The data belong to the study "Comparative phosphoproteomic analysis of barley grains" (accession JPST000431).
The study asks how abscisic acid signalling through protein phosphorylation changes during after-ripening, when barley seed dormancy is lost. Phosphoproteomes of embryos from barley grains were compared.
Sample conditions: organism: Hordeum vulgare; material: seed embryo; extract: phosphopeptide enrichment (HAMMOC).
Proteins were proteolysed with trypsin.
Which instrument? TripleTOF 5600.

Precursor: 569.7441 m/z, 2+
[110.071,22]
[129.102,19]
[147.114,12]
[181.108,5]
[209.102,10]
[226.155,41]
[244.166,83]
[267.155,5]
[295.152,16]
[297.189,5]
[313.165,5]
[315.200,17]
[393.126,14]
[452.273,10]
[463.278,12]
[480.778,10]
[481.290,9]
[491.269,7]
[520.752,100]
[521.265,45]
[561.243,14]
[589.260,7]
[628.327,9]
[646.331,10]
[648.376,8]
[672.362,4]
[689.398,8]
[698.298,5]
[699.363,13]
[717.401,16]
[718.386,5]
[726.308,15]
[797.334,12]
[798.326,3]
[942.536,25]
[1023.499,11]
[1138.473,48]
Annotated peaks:
mz,ion
520.75,prec-H3PO4++
244.17,y2
1138.47,prec
226.16,y2-H2O
110.07,immonium H
129.10,y1-H2O
315.20,y3
717.40,y7-H3PO4
726.31,b6-H3PO4
393.13,b3-H3PO4
797.33,b7-H3PO4
147.11,y1
209.10,HA internal
648.38,y6
589.26,b5-H3PO4
181.11,HA-CO internal
First choice: S(ph)RS(ph)PVHAPK (99%)
Mods: phosphorylation on S1 and phosphorylation on S3
Precursor error: +0.3 ppm
Bonds covered: 4 of 8
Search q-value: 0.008
Measured neutral mass: 1137.474 Da
Order not fixed by the main ion series: S1-S3, P4-H6